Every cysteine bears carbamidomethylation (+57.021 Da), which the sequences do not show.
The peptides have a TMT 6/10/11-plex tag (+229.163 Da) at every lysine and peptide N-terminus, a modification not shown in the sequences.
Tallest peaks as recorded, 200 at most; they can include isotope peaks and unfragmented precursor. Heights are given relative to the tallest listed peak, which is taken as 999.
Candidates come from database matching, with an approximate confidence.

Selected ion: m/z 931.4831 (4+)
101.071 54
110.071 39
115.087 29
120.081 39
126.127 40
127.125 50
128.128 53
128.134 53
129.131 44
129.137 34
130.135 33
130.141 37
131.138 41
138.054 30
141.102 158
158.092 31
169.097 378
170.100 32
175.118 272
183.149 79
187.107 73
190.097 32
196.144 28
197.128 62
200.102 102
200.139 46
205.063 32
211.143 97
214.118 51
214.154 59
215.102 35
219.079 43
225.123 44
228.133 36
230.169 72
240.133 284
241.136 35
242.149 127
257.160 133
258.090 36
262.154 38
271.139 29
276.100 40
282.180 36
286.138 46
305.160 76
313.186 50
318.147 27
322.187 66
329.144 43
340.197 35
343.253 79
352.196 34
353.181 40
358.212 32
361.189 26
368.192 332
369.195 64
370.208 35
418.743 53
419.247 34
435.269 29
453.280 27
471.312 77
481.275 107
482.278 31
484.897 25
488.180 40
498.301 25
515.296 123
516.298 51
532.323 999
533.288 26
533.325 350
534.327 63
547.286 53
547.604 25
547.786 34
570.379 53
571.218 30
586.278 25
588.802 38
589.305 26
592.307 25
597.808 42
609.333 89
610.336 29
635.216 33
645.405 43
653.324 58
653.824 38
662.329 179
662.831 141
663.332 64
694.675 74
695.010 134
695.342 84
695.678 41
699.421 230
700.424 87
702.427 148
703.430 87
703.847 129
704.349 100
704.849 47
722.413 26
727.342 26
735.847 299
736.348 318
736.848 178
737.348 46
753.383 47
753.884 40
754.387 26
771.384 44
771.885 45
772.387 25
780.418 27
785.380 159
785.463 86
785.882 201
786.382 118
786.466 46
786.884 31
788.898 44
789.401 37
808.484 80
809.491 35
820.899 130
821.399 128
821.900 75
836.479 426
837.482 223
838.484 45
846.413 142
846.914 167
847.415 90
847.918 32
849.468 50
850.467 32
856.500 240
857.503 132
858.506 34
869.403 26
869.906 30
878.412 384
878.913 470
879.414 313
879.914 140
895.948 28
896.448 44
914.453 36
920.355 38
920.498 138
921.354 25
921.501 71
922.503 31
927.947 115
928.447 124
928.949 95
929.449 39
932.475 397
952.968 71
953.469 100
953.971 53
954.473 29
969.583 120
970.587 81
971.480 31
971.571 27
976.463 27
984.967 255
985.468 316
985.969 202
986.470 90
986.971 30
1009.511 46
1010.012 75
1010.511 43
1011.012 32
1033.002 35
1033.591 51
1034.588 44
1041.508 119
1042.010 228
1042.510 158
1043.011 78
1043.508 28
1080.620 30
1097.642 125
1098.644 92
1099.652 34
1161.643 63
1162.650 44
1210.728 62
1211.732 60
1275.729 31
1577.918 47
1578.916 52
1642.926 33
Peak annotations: 175.118 (y1); 322.187 (y2); 435.269 (y3); 532.323 (y4); 645.405 (y5); 702.427 (y6); 849.468 (y7); 920.498 (y8); 1033.591 (y9); 1161.643 (y10); 343.253 (b1); 471.312 (b2); 570.379 (b3); 699.421 (b4); 836.479 (b5); 418.743 (b5²⁺); 547.286 (b7²⁺); 597.808 (b8²⁺); 662.329 (b9²⁺); 735.847 (b10²⁺); 785.380 (b11²⁺); 820.899 (b12²⁺); 878.412 (b13²⁺); 927.947 (b14²⁺); 984.967 (b15²⁺); 1041.508 (b16²⁺); 158.092 (y1-NH3); 305.160 (y2-NH3); 515.296 (y4-NH3); 785.463 (y7-CH4SO); 856.500 (y8-CH4SO); 969.583 (y9-CH4SO); 1097.642 (y10-CH4SO); 1210.728 (y11-CH4SO); 1577.918 (y15-CH4SO); 588.802 (b8-H2O²⁺); 653.324 (b9-H2O²⁺); 869.403 (b13-H2O²⁺); 976.463 (b15-NH3²⁺); 1033.002 (b16-NH3²⁺); 808.484 (a5); 141.102 (internal PA-CO); 169.097 (internal PA); 183.149 (internal LP-CO); 187.107 (internal DV-CO); 200.102 (internal AQ); 200.139 (internal QV-CO); 205.063 (internal M(ox)G); 211.143 (internal LP); 214.118 (internal VN); 214.154 (internal QL-CO); 215.102 (internal DV); 219.079 (internal AM(ox)); 228.133 (internal QV); 240.133 (internal PAA); 242.149 (internal QL); 258.090 (internal PC); 271.139 (internal AAQ); 276.100 (internal AM(ox)G); 282.180 (internal LPA); 286.138 (internal VAD); 313.186 (internal AQL); 318.147 (internal M(ox)VA); 329.144 (internal DVN); 358.212 (internal PLF); 368.192 (internal PAAQ); 370.208 (internal QLQ); 481.275 (internal PAAQL); 488.180 (internal PCTE); 609.333 (internal PAAQLQ); 635.216 (internal PCTEM(ox)); 101.071 (immonium Q); 110.071 (immonium H); 120.081 (immonium F); 230.169 (whole tag); 126.127 (reporter); 127.125 (reporter); 128.128 (reporter); 128.134 (reporter); 129.131 (reporter); 129.137 (reporter); 130.135 (reporter); 130.141 (reporter); 131.138 (reporter); 170.100 (internal PA isotope); 241.136 (internal PAA isotope); 369.195 (internal PAAQ isotope); 419.247 (b5²⁺ isotope); 482.278 (internal PAAQL isotope); 516.298 (y4-NH3 isotope); 533.325 (y4 isotope); 534.327 (y4 2nd isotope); 547.786 (b7²⁺ isotope); 589.305 (b8-H2O²⁺ isotope); 610.336 (internal PAAQLQ isotope); 653.824 (b9-H2O²⁺ isotope); 662.831 (b9²⁺ isotope); 663.332 (b9²⁺ 2nd isotope); 700.424 (b4 isotope); 703.430 (y6 isotope); 736.348 (b10²⁺ isotope); 736.848 (b10²⁺ 2nd isotope); 737.348 (b10²⁺ 3rd isotope); 785.882 (b11²⁺ isotope); 786.382 (b11²⁺ 2nd isotope); 786.466 (y7-CH4SO isotope); 786.884 (b11²⁺ 3rd isotope); 809.491 (a5 isotope); 821.399 (b12²⁺ isotope); 821.900 (b12²⁺ 2nd isotope); 837.482 (b5 isotope); 838.484 (b5 2nd isotope); 850.467 (y7 isotope); 857.503 (y8-CH4SO isotope); 858.506 (y8-CH4SO 2nd isotope); 869.906 (b13-H2O²⁺ isotope); 878.913 (b13²⁺ isotope); 879.414 (b13²⁺ 2nd isotope); 879.914 (b13²⁺ 3rd isotope); 921.501 (y8 isotope); 922.503 (y8 2nd isotope); 928.447 (b14²⁺ isotope); 928.949 (b14²⁺ 2nd isotope); 929.449 (b14²⁺ 3rd isotope); 970.587 (y9-CH4SO isotope); 985.468 (b15²⁺ isotope); 985.969 (b15²⁺ 2nd isotope); 986.470 (b15²⁺ 3rd isotope); 1034.588 (y9 isotope); 1042.010 (b16²⁺ isotope); 1042.510 (b16²⁺ 2nd isotope); 1043.011 (b16²⁺ 3rd isotope); 1098.644 (y10-CH4SO isotope); 1099.652 (y10-CH4SO 2nd isotope); 1162.650 (y10 isotope); 1211.732 (y11-CH4SO isotope); 1578.916 (y15-CH4SO isotope)
Match: LQVEHPCTEM(ox)VADVNLPAAQLQIAM(ox)GIPLFR
Estimated probability: 99%
Chemical formula: C161[13C]4H269N42[15N]O48S3
Mass error: -4.4 ppm
Explained intensity: 81%
Bond coverage: 25 of 30
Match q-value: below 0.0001
Organism: Mus musculus
Order not shown by the fragments: P6-C7, P17-L21

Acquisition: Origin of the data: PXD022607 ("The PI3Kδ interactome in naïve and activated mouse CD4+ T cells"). The specimen is from Mus musculus. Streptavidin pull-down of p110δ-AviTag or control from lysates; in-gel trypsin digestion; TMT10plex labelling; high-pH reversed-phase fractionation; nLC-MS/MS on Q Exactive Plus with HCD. Recorded for this sample: material: CD4+ T cell blasts; extract: streptavidin affinity purification; mixed: p110δ-AviTag vs control pull-down, unstimulated vs TCR-stimulated. Protein digestion was performed with trypsin. The measurements used Q Exactive Plus as the mass spectrometer and HCD for fragmentation.